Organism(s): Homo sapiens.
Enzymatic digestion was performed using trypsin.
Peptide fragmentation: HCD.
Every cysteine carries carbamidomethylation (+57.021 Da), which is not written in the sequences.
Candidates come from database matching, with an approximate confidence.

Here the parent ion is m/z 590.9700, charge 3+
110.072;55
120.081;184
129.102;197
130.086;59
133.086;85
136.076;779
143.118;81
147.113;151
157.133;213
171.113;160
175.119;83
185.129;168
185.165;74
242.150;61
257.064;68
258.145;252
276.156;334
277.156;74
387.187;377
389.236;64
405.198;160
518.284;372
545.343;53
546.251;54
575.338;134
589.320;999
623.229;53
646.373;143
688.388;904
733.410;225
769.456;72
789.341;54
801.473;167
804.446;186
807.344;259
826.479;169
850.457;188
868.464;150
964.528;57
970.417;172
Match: LAYSEAGDYLVAIEEK (confidence 90%)
PTMs: none; Formula: C80H123N17O28; Calculated monoisotopic mass: 1769.8723 Da; Mass error: +8.9 ppm; Measured neutral mass: 1769.888 Da; Residues whose order the peaks leave open: L1-A2, Y3-D8
What each peak is: y1-H2O at 129.102, y1-NH3 at 130.086, Y immonium at 136.076, internal-VA-CO at 143.118, y1 at 147.113, a2 at 157.133, internal-VA at 171.113, b2 at 185.129, y2-H2O at 258.145, y2 at 276.156, internal-YL at 277.156, y3-H2O at 387.187, y3 at 405.198, y4 at 518.284, b5-H2O at 546.251, y5 at 589.320, y6 at 688.388, b8-H2O at 789.341, y7 at 801.473, y8 at 964.528, b9 at 970.417